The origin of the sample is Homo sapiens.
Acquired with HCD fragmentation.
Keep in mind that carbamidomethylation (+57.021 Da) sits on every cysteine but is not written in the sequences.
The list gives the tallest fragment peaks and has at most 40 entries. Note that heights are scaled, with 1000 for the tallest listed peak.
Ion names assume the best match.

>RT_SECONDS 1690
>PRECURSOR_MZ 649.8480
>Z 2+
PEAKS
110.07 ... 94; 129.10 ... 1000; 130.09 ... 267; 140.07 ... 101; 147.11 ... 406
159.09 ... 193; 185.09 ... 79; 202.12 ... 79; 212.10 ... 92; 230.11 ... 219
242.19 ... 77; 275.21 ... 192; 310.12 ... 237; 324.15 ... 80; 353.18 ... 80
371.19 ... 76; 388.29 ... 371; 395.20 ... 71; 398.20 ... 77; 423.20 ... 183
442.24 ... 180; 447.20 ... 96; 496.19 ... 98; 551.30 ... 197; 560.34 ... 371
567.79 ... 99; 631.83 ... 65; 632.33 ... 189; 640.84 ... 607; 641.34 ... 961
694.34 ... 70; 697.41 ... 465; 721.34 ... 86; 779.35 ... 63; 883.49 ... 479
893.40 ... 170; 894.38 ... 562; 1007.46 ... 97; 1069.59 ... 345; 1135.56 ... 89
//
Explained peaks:
ion	m/z
y1 +K	147.11
y2 +K	275.21
y3 +I	388.29
y5 +GD	560.34
y6 +H	697.41
y7 +W	883.49
y7^2	442.24
y9 +SV	1069.59
b2 +QT	230.11
y1-18	129.10
y1-17	130.09
b2-18	212.10
b4-18	398.20
b6-18	721.34
b7-17	779.35
b8-18	893.40
b8-17	894.38
b8-18^2	447.20
b9-17	1007.46
b10-17	1135.56
b10-18^2	567.79
a2	202.12
precursor-18^2	640.84
precursor-17^2	641.34
int. IK	242.19
int. HGD	310.12
int. WH	324.15
int. HGDI	423.20
int. WHGD	496.19
immonium H	110.07
immonium W	159.09
Best candidate: QTSVWHGDIKK
P(correct): 0.99
Competing matches: n/a
Molecular formula: C58H91N17O17
Theoretical neutral mass: 1297.6779 Da
Error: +2.7 ppm
Matched intensity: 90%
From protein: E3 ubiquitin-protein ligase TRIM69 (TRIM69, Q86WT6)
Protein's organism: Homo sapiens
Neutral mass: 1297.681 Da
Residues the ladder does not order: Q1-T2, S3-V4, G7-D8